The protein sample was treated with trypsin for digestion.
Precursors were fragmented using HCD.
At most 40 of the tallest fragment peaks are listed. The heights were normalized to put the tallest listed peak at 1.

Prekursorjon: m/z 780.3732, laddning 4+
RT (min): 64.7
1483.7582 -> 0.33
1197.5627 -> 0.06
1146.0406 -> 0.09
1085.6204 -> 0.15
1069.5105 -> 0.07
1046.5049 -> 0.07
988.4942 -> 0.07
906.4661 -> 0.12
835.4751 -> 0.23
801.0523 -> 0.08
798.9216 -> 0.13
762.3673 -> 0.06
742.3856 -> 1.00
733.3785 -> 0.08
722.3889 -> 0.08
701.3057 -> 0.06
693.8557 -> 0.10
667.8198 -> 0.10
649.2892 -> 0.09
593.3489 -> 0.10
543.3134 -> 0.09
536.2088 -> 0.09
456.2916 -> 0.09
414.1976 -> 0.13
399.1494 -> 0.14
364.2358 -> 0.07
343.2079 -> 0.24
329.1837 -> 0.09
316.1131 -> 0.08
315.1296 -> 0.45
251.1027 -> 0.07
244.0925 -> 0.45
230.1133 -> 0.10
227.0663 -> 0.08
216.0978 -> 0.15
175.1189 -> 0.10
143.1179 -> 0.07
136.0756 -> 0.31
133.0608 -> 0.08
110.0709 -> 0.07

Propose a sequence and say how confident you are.
DQAVESAQAEDYSQLPGEDHILEHLPAR (almost certain, 99%)

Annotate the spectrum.
110.0709 (imm. H) | 136.0756 (imm. Y) | 175.1189 (y1) | 216.0978 (a2) | 227.0663 (b2-NH3) | 244.0925 (b2) | 251.1027 (int. YS) | 315.1296 (b3) | 316.1131 (int. AED) | 329.1837 (int. SQL) | 343.2079 (y3) | 364.2358 (int. HIL) | 399.1494 (int. PGED) | 414.1976 (b4) | 456.2916 (y4) | 536.2088 (int. PGEDH) | 543.3134 (y9^2) | 593.3489 (y5) | 649.2892 (int. PGEDHI) | 693.8557 (y12^2) | 701.3057 (b7) | 722.3889 (y6) | 733.3785 (y13-H2O^2) | 742.3856 (y13^2) | 798.9216 (y14^2) | 835.4751 (y7) | 906.4661 (y16^2) | 1085.6204 (y9) | 1483.7582 (y13)